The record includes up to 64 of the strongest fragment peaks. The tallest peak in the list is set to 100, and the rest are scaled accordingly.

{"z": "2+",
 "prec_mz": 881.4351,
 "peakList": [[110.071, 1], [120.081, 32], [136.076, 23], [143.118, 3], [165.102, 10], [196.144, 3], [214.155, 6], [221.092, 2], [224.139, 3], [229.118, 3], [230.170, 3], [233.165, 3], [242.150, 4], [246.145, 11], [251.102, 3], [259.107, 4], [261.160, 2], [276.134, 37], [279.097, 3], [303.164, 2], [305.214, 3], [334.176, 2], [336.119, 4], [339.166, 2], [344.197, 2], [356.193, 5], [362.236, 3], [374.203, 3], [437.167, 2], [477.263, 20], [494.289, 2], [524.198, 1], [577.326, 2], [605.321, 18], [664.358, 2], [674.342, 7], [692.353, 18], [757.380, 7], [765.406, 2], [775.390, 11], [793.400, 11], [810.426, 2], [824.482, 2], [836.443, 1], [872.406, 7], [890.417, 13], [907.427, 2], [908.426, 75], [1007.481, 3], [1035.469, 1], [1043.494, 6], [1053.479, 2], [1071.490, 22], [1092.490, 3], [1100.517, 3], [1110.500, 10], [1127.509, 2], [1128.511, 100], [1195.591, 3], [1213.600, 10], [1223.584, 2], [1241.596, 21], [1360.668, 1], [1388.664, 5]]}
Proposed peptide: (tmtpro)-GDQSTDYGIFQIN (confident, 99%)
Mods: a TMTpro tag on the N-terminus; Chemical formula: C71[13C]7H117N17[15N]2O27; Monoisotopic mass: 1760.8542 Da; Organism: Mus musculus; Neutral mass: 1760.856 Da; Cleavage: one end was not made by the enzyme; Order taken from the database: I12-N13
Ions assigned: F immonium = 120.081, Y immonium = 136.076, internal QI-CO = 214.155, internal YG = 221.092, y2-NH3 = 229.118, internal IF-CO = 233.165, internal QI = 242.150, y2 = 246.145, internal DY-CO = 251.102, internal IF = 261.160, internal FQ = 276.134, internal DY = 279.097, tag ion = 305.214, internal YGI = 334.176, internal DYG = 336.119, y3-H2O = 356.193, b1 = 362.236, y3 = 374.203, internal TDYG = 437.167, b2 = 477.263, a3 = 577.326, b3 = 605.321, a4 = 664.358, b4-H2O = 674.342, b4 = 692.353, a5 = 765.406, b5-H2O = 775.390, b5 = 793.400, b6-H2O = 890.417, b6 = 908.426, a7 = 1043.494, b7-H2O = 1053.479, b7 = 1071.490, a8 = 1100.517, b8-H2O = 1110.500, b8 = 1128.511, a9 = 1213.600, b9-H2O = 1223.584, b9 = 1241.596, a10 = 1360.668, b10 = 1388.664

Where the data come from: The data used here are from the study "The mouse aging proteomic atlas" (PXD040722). Sample origin: Mus musculus. Conditions of this sample: strain: C57BL/6J; genotype: wild type; mixed in run: ages 6, 15, 24 and 30 months. Enzyme used for proteolysis: trypsin. MS/MS acquired on Orbitrap Fusion Lumos.